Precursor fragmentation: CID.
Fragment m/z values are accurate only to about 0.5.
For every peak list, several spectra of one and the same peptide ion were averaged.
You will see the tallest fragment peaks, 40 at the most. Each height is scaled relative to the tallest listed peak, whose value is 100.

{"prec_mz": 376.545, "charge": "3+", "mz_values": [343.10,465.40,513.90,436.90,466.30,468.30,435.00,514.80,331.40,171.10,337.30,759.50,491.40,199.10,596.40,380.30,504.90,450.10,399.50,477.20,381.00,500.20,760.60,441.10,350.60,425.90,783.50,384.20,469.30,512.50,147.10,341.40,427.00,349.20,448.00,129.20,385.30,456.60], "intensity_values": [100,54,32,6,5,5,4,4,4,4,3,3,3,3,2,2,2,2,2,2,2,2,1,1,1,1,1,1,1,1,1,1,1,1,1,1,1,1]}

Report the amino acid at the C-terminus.
K, that is, lysine.

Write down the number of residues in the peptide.
The peptide has 10 residues.

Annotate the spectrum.
ion	m/z
a2	171.10
b2	199.10
y3	331.40
y9^3	343.10
y6^2	380.30
b8^2	435.00
y7^2	436.90
y8^2	465.40
y4	468.30
y4 13C	469.30
b9^2	491.40
y9-H2O^2	504.90
y9^2	513.90
y5	596.40
y6	759.50
y6 13C	760.60

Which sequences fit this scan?
1) TPGIYQHAIK, very high, 99%

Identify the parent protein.
Probable T-complex protein 1 subunit theta (cct8, P78921), residues 430 to 439.

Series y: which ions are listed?
y3, y4, y5, y6, y7, y8 and y9.

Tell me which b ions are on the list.
b2, b8 and b9.